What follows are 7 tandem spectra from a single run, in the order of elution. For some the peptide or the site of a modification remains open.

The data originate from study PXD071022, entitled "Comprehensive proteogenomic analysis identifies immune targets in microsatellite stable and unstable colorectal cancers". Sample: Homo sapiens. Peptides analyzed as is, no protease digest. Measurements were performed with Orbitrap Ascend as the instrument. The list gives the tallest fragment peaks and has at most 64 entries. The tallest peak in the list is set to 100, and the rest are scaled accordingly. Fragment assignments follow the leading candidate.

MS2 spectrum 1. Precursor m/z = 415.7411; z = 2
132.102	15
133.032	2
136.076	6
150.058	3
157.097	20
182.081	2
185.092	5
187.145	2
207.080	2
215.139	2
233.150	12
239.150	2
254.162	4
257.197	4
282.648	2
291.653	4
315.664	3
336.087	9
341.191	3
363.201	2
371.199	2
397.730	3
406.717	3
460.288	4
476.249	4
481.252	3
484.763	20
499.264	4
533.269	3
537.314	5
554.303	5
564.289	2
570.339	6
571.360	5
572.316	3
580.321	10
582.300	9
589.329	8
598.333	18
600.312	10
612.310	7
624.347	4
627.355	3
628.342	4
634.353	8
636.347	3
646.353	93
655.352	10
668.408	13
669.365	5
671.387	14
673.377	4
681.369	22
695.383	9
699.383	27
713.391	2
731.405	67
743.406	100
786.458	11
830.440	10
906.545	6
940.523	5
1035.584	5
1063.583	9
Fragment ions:
* 132.102 = y1
* 233.150 = y2
* 634.353 = y6
* 731.405 = y7
* 598.333 = b6
* 699.383 = b7
* 215.139 = y2-H2O
* 713.391 = y7-H2O
* 580.321 = b6-H2O
* 681.369 = b7-H2O
* 341.191 = b7-H2O^2
* 570.339 = a6
* 671.387 = a7
* 499.264 = int PRSGT
* 600.312 = int PRSGTT
First choice: VPRSGTTL (0.85)
Monoisotopic mass: 829.4658 Da
Explained intensity: 32%
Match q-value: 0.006
Neutral mass: 829.468 Da
Residues whose order the peaks leave open: R3-T6
Probably co-isolated: SPGERATL, charge 2, m/z 415.72; its peaks: b2 185.092, y4 460.288, y5 589.329, y6 646.353, y7 743.406

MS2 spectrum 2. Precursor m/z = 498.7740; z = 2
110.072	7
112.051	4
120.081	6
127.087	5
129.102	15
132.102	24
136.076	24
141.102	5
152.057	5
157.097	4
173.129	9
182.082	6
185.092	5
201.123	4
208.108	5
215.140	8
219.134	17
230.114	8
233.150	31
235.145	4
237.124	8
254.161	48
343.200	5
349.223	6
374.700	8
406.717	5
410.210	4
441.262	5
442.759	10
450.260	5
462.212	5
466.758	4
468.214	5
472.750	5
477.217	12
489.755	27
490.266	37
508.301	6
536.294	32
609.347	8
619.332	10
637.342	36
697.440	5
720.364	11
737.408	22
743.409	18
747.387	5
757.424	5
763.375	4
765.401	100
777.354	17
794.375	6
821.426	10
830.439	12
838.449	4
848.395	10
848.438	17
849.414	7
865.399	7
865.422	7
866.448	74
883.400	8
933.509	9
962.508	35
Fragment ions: none
First choice: none found
Neutral mass: 995.533 Da

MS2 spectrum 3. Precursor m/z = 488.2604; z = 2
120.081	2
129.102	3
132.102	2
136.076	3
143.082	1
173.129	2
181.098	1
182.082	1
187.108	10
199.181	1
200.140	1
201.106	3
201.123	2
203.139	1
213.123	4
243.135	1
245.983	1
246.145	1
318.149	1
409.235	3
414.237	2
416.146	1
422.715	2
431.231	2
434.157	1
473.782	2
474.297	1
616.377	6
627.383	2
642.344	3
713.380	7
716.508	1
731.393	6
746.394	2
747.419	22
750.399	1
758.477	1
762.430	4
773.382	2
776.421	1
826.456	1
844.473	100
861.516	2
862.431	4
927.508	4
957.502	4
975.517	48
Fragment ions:
* 132.102 = y1
* 203.139 = y2
* 616.377 = y5
* 747.419 = y6
* 844.473 = y7
* 773.382 = b6
* 422.715 = b7^2
* 826.456 = y7-H2O
* 201.106 = a2
* 975.517 = precursor
* 200.140 = int KA
* 642.344 = int PMERK
* 713.380 = int PMERKA
First choice: MPMERKAL (0.95)
Monoisotopic mass: 974.5041 Da
Explained intensity: 71%
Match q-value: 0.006
Neutral mass: 974.506 Da
Residues whose order the peaks leave open: E4-K6

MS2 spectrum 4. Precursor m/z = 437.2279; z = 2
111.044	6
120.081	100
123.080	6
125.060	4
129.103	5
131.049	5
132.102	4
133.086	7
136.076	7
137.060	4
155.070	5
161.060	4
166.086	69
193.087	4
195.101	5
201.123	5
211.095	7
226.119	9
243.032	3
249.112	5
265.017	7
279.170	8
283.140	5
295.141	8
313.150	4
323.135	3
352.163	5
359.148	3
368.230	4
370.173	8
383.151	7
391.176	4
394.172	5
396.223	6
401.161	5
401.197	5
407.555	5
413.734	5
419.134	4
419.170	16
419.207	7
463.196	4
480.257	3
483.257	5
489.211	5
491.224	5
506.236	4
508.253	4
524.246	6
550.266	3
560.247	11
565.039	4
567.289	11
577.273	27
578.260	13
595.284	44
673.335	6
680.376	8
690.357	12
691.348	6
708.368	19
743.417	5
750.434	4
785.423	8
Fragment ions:
* 166.086 = y1
* 279.170 = y2
* 313.150 = b3
* 370.173 = b4
* 524.246 = b6
* 595.284 = b7
* 708.368 = b8
* 295.141 = b3-H2O
* 352.163 = b4-H2O
* 506.236 = b6-H2O
* 577.273 = b7-H2O
* 578.260 = b7-NH3
* 690.357 = b8-H2O
* 691.348 = b8-NH3
* 567.289 = a7
* 680.376 = a8
* 226.119 = int PQ
* 283.140 = int PQG
* 508.253 = int PQGPGA
* 120.081 = imm F
First choice: SPQGPGALF (0.90)
Monoisotopic mass: 872.4392 Da
Explained intensity: 61%
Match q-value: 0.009
Neutral mass: 872.441 Da
Residues whose order the peaks leave open: S1-Q3, P5-G6

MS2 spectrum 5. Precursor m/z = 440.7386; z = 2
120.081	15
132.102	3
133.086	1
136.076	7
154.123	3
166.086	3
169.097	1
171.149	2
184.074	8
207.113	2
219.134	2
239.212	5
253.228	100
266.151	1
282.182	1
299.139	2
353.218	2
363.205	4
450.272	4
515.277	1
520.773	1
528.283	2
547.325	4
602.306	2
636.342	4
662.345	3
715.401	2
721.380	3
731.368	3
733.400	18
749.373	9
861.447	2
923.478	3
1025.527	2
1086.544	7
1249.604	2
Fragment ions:
* 132.102 = y1
* 219.134 = y2
* 636.342 = y6
* 733.400 = y7
* 662.345 = b6
* 749.373 = b7
* 731.368 = b7-H2O
* 721.380 = a7
* 515.277 = int PRFGG
* 602.306 = int PRFGGS
* 120.081 = imm F
First choice: FPRFGGSL (0.85)
Monoisotopic mass: 879.4603 Da
Explained intensity: 27%
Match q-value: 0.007
Neutral mass: 879.463 Da
Residues whose order the peaks leave open: R3-G6
Probably co-isolated: APALPPPAF, charge 2, m/z 440.75; its peaks: y1 166.086, b2 169.097, b4 353.218, b5 450.272, y5 528.283, b6 547.325

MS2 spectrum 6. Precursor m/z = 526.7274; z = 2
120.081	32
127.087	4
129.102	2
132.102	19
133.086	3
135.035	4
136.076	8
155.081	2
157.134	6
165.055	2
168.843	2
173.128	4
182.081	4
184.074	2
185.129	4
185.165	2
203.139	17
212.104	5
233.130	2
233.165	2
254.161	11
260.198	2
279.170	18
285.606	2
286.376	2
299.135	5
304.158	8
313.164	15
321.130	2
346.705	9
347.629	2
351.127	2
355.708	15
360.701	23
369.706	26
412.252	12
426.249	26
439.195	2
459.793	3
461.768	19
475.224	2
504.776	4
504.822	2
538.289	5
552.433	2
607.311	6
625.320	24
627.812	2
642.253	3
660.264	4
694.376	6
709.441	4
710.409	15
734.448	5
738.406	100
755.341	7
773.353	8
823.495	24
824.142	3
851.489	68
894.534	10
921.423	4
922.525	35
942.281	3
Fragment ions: none
First choice: unknown
Neutral mass: 1051.440 Da

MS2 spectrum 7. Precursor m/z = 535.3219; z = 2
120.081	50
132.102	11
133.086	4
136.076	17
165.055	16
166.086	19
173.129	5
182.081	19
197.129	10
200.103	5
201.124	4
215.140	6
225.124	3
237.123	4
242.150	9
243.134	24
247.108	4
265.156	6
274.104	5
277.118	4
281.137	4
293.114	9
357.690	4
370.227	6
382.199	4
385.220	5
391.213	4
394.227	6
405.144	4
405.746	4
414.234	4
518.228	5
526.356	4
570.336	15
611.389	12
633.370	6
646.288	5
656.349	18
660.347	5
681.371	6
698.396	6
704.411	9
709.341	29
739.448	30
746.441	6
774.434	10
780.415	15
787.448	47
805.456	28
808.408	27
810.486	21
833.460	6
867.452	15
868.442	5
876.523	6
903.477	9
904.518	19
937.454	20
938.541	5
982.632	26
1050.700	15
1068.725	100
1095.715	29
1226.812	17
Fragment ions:
* 132.102 = y1
* 385.220 = b3
* 611.389 = b5
* 739.448 = b6
* 370.227 = b6^2
* 810.486 = b7
* 405.746 = b7^2
* 938.541 = b8
* 242.150 = y2-H2O
* 243.134 = y2-NH3
* 201.124 = a2
First choice: DIRLLQAQL (0.85)
Monoisotopic mass: 1068.6291 Da
Explained intensity: 15%
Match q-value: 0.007
Neutral mass: 1068.629 Da
Residues whose order the peaks leave open: D1-R3